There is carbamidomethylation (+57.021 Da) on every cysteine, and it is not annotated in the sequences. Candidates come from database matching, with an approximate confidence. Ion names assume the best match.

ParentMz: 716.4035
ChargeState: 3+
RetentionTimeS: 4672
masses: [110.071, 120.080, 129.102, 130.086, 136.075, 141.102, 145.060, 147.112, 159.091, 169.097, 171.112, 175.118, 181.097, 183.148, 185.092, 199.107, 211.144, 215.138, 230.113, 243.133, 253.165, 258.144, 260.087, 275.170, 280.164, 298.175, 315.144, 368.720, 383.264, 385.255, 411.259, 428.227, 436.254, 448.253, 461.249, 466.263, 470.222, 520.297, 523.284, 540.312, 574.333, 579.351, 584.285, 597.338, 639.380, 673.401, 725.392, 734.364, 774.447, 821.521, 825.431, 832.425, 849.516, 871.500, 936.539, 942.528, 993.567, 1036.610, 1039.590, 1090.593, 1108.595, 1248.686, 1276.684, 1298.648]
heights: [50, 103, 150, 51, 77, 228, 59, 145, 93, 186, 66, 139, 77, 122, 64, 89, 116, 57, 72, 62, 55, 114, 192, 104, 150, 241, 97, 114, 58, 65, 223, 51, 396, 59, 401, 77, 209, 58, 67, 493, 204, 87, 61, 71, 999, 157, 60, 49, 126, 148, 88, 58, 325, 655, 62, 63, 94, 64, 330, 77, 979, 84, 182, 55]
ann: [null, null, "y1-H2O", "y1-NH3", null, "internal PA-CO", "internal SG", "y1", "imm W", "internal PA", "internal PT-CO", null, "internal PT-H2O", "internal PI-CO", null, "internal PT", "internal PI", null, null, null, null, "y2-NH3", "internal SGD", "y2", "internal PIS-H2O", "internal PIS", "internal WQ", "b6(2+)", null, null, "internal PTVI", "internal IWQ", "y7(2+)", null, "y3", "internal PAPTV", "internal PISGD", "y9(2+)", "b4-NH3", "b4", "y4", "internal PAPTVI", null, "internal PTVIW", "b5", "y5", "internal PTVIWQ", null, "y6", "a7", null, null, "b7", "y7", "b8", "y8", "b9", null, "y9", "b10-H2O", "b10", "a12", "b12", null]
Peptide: (ac)-LRLDVPISGDPAPTVIWQK
Probability correct: 99%
PTMs: acetylation on the N-terminus
Elemental formula: C99H159N25O28
Share of listed intensity explained: 88%
Source protein: Myosin-binding protein C, cardiac-type (MYBPC3, Q14896)
Protein positions: 667-685
Protein's organism: Homo sapiens
Order not shown by the fragments: L1-D4

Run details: Sample organism: Homo sapiens. The sample: clinical group: histologically normal; time: adult; material: heart; extract: SDS-PAGE gel protein fractionation; method: gel fractionation, LTQ Orbitrap Elite; fraction: 06. Protease: trypsin. The peptide ions were fragmented by HCD.